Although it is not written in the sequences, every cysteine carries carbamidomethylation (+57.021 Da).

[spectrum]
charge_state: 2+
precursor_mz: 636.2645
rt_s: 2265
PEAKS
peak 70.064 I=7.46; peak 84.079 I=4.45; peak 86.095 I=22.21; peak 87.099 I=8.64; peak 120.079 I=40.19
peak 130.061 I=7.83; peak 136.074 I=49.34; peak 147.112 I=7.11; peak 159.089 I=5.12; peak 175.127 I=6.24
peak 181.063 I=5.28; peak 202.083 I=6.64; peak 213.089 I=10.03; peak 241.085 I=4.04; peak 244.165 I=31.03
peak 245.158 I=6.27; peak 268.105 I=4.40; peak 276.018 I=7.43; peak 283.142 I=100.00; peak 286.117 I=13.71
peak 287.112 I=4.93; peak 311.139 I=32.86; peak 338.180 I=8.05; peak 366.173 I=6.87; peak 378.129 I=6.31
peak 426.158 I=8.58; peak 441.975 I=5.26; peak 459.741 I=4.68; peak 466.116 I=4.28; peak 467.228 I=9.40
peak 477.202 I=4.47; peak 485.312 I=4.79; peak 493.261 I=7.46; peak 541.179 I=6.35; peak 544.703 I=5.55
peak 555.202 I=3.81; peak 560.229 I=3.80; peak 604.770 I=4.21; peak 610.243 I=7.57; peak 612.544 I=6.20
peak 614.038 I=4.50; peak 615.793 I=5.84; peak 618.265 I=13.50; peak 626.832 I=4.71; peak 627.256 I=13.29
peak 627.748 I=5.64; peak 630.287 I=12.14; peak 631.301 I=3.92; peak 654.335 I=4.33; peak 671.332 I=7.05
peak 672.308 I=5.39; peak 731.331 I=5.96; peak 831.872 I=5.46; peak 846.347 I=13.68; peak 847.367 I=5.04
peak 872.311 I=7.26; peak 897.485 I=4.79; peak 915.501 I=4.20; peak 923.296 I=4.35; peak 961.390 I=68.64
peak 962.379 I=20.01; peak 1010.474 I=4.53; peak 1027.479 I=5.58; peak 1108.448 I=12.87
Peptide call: YFDDTYEYR (very strong, 99%)
Molecular formula: C59H74N12O20
Precursor error: +0.2 ppm
Explained intensity: 54%
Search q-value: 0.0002
Observed mass: 1270.514 Da
Order not shown by the fragments: Y8-R9
Annotation: y2 at 338.18, y3 at 467.23, y4 at 630.29, y5 at 731.33, y5(2+) at 366.17, y6 at 846.35, y7 at 961.39, y8 at 1108.45, b2 at 311.14, b3 at 426.16, a2 at 283.14, parent-H2O(2+) at 627.26, parent-NH3(2+) at 627.75, int FDD at 378.13, F immonium at 120.08, Y immonium at 136.07

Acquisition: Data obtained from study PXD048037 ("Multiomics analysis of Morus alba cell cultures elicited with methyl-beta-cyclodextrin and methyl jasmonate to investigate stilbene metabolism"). Species sampled: Morus alba. Sample details: material: suspension culture cells; extract: total protein, phenol extraction, tryptic digest. Digestion was done with trypsin. MS/MS on 6550 iFunnel Q-TOF LC/MS, fragmentation by CID.